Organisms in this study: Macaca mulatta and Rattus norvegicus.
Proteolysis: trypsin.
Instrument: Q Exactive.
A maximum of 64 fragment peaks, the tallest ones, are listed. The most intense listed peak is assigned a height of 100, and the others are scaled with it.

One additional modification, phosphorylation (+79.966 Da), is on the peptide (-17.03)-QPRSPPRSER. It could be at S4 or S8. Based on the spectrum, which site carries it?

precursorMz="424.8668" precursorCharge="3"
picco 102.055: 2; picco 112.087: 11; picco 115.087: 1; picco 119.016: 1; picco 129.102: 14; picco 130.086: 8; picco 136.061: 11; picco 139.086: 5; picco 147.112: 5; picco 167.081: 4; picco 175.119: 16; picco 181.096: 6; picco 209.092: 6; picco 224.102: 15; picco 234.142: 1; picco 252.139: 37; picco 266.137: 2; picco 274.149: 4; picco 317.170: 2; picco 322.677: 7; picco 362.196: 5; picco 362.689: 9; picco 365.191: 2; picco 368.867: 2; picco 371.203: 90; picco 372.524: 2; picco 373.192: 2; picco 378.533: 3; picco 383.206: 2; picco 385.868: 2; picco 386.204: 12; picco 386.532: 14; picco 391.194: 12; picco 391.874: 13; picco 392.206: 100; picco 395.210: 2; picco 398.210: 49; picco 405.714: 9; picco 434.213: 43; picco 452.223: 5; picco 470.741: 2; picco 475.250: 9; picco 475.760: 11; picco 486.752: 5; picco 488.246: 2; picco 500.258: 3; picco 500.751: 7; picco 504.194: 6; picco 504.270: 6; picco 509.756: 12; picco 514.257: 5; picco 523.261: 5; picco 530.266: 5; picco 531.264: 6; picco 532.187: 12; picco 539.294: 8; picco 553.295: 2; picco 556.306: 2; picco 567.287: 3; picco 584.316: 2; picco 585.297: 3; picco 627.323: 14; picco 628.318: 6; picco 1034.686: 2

With the modification at S4, the peptide reads (-17.03)-QPRS(+79.97)PPRSER. Placement on S4 fits y6²⁺ at 371.203, y3 at 391.194 and b4 at 532.187; placement on S8 does not.

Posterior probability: 0.99
What each peak is:
Imm-E	102.055
Imm-R-NH3	112.087
y1	175.119
a2	181.096
b2	209.092
b5-H3PO4²⁺	266.137
y4²⁺	274.149
y5²⁺	322.677
y6-H2O²⁺	362.196
y6-NH3²⁺	362.689
b3	365.191
y6²⁺	371.203
y3	391.194
p-H3PO4³⁺	392.206
y7-H3PO4²⁺	405.714
b4-H3PO4	434.213
b9-H3PO4²⁺	500.751
a4	504.194
y4-NH3	530.266
b5-H3PO4	531.264
b4	532.187
internal PPRSE	567.287
y5-NH3	627.323
b6-H3PO4	628.318